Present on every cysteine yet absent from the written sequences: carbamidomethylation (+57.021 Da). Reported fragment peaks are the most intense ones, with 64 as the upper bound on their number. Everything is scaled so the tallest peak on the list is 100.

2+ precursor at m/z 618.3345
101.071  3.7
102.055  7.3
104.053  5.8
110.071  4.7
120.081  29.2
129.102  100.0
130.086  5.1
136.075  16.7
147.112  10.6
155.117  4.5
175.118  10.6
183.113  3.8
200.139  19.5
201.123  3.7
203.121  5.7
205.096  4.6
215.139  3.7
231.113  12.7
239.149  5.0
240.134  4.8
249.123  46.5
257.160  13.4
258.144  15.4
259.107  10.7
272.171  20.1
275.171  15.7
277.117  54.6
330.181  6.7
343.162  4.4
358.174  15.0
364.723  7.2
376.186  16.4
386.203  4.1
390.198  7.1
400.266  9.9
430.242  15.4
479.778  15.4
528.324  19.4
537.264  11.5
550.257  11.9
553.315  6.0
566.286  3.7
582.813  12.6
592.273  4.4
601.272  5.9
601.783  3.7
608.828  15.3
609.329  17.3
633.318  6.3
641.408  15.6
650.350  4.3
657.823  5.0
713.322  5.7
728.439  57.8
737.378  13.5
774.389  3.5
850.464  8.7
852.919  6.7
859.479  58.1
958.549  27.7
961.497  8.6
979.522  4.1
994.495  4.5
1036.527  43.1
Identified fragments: imm Q = 101.071 | imm E = 102.055 | imm F = 120.081 | y1-H2O = 129.102 | y1-NH3 = 130.086 | y1 = 147.112 | b2-NH3 = 183.113 | b2 = 200.139 | b3-H2O = 239.149 | b3-NH3 = 240.134 | b3 = 257.160 | y2-NH3 = 258.144 | y2 = 275.171 | internal IFD = 376.186 | b4 = 386.203 | y3 = 390.198 | y4 = 537.264 | y10(2+) = 582.813 | precursor-H2O(2+) = 609.329 | y5-NH3 = 633.318 | y5 = 650.350 | y6 = 737.378 | y7 = 850.464 | b9 = 961.497 | y9 = 1036.527
ID: AKGELSIFDQK [99%]
Modified residues: none | Bond coverage: 10 of 10 | From protein: Geranylgeranyl diphosphate synthase (AXG93_2253s1070, A0A176VUZ2) | Position in protein: 460-470 | Taxon: Marchantia polymorpha | Measured neutral mass: 1234.654 Da

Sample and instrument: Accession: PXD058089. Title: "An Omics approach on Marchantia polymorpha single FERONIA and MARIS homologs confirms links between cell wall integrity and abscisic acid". Biological source: Marchantia polymorpha. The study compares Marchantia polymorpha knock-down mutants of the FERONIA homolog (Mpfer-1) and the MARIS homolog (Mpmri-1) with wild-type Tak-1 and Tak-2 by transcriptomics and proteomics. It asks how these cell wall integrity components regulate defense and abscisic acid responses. Recorded for this sample: run type: fraction series; material: thallus with rhizoids; pooled conditions: Tak-1, Tak-2, Mpfer-1, Mpmri-1; extract: strong cation exchange fractionation; fraction: SCX fraction 8. The sample was digested using trypsin. The measurements used Q Exactive Plus as the mass spectrometer and HCD for fragmentation.